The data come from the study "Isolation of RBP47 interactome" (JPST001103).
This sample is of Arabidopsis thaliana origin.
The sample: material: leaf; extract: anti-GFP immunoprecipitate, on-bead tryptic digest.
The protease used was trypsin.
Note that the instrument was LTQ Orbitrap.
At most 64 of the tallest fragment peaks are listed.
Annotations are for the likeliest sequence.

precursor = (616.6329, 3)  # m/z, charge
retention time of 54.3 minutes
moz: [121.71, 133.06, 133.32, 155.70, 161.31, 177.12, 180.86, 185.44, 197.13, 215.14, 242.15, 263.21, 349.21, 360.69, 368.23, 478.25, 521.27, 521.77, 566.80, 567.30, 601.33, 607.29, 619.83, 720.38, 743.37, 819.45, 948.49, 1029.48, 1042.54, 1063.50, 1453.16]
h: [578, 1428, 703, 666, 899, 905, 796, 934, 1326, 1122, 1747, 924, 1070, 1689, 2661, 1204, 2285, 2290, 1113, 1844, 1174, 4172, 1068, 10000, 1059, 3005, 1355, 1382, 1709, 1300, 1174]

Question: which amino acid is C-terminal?
K, lysine.

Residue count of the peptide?
Number of residues: 17.

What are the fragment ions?
349.21 is y3, 478.25 is y4, 607.29 is y5, 720.38 is y6, 360.69 is y6(2+), 819.45 is y7, 948.49 is y8, 1063.50 is y9, 242.15 is b3

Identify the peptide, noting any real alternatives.
AAVAETQNDEVIEETTK (confidence 99%)

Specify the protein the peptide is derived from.
Protein HEAT INTOLERANT 4 (HIT4, A2RVJ8), residues 17 to 33; the same sequence is also encoded elsewhere (other genes: 1).

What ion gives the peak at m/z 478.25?
m/z 478.25 is due to y4, that is, the last 4 residues (ETTK), charge 1+.

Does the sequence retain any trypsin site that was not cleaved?
None.

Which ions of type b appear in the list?
b3.